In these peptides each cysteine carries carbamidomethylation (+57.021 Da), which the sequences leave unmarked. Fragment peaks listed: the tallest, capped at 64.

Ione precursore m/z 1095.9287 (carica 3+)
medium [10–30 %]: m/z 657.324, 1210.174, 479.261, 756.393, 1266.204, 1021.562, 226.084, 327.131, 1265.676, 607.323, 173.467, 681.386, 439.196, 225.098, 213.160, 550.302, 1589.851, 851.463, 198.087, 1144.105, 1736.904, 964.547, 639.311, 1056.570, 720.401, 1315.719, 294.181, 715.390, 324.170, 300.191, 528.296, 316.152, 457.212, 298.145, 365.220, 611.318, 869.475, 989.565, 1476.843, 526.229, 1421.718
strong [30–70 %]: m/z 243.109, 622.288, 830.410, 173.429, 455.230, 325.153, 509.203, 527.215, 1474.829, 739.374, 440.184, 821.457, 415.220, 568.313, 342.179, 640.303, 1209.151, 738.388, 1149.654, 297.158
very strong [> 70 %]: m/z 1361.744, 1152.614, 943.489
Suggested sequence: QNVDSLVIIPNDKLFDLPDKSITLQNAFK (near certain, 99%)
Chemical formula: C149H241N37O46 | Precursor error: -0.4 ppm | Intensity explained: 68% | Bond coverage: 20 of 28 | Source protein: Cell division protein FtsZ (ftsZ, D5RBA6) | Precursor neutral mass: 3284.764 Da
Assigned peaks: 213.160: int LV, 225.098: b2-H2O+, 226.084: b2-NH3+, 243.109: b2+, 294.181: y2+, 300.191: int SLV, 316.152: int DSL, 324.170: b3-H2O+, 325.153: b3-NH3+, 327.131: int PND, 342.179: b3+, 365.220: y3+, 415.220: int VDSL, 439.196: b4-H2O+, 440.184: b4-NH3+, 457.212: b4+, 479.261: y4+, 526.229: b5-H2O+, 527.215: b5-NH3+, 568.313: int PNDKL, 607.323: y5+, 639.311: b6-H2O+, 640.303: b6-NH3+, 657.324: b6+, 681.386: y12++, 720.401: y6+, 738.388: b7-H2O+, 739.374: b7-NH3+, 756.393: b7+, 821.457: y7+, 851.463: b8-H2O+, 869.475: b8+, 964.547: b9-H2O+, 989.565: y17++, 1021.562: y9+, 1144.105: y20-NH3++, 1149.654: y10+, 1152.614: y20++, 1209.151: y21++, 1265.676: y22++, 1361.744: y12+, 1474.829: y13+, 1589.851: y14+, 1736.904: y15+

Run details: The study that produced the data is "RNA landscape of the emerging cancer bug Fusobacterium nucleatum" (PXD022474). The sample derives from Fusobacterium nucleatum subsp. nucleatum ATCC 23726. Sample conditions: strain: ATCC 23726. Digestion was done with trypsin. Mass spectrometer: Orbitrap Fusion. Fragmentation method: HCD.